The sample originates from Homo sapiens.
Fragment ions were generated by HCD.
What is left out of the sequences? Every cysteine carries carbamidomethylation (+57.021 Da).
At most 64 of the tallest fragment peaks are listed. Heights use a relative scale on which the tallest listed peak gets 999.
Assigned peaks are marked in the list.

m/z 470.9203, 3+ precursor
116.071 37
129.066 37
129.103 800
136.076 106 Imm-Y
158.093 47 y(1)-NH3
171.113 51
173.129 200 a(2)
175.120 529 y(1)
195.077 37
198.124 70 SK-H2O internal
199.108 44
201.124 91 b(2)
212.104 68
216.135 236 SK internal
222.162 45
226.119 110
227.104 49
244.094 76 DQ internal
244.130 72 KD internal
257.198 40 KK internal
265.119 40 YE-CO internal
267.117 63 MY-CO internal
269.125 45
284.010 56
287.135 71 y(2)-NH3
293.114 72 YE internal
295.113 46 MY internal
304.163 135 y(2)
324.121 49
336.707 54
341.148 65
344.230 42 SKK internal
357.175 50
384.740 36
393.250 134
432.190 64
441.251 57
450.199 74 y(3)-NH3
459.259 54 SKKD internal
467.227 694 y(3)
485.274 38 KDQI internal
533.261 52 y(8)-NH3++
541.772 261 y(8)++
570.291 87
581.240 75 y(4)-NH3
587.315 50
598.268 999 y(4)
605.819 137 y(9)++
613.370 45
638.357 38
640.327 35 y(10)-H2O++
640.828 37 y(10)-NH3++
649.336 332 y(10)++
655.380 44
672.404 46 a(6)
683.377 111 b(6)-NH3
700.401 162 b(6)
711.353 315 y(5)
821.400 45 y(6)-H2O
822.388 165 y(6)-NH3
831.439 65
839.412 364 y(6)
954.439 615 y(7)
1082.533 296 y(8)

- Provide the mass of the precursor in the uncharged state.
  The calculation (m/z − 1.00728) × 3 returns 1409.739 Da.

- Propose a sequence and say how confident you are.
  ISKKDQIMYER (99%)

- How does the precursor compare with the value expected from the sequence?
  The calculated value is m/z 470.9185, and the resulting error is +3.8 ppm.

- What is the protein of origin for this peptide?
  Nuclear valosin-containing protein-like (NVL, O15381), residues 839 to 849.